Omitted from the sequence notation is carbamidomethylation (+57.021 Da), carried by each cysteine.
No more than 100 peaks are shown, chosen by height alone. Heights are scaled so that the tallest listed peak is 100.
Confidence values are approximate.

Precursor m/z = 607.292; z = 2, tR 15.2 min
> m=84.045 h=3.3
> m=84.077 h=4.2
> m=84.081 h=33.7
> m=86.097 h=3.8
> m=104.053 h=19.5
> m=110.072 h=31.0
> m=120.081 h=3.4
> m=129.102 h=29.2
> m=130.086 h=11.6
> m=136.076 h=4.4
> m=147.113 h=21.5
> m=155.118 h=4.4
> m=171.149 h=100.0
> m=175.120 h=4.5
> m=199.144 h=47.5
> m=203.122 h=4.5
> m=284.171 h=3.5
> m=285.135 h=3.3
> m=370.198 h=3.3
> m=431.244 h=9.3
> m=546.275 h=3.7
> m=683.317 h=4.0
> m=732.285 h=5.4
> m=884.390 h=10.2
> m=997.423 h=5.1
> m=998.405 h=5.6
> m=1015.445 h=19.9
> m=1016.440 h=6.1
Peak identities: 147.113 y1 +K; 284.171 y2 +H; 431.244 y3 +F; 546.275 y4 +D; 683.317 y5 +H; 884.390 y7 +SN; 1015.445 y8 +M; 199.144 b2 +VV; 129.102 y1-H2O; 130.086 y1-NH3; 997.423 y8-H2O; 998.405 y8-NH3; 171.149 a2; 285.135 internal-FH; 84.081 imm K-NH3; 104.053 imm M; 110.072 imm H; 120.081 imm F; 1016.440 y8+i
Match: VVMSNHDFHK, probability 99%
Formula: C53H80N16O15S; Matched intensity: 91%; Protein: 3-dehydroquinate dehydratase (aroD, Q8X5X7); Position in protein: 138-147

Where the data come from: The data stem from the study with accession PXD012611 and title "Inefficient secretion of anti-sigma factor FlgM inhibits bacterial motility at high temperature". In terms of species, the sample is from Escherichia coli. Sample conditions: run type: fraction series; material: cells; pool: peptides of all growth temperatures (37°C and 42°C); extract: high pH reversed-phase peptide fraction. The protease here was trypsin. The instrument used was Q Exactive.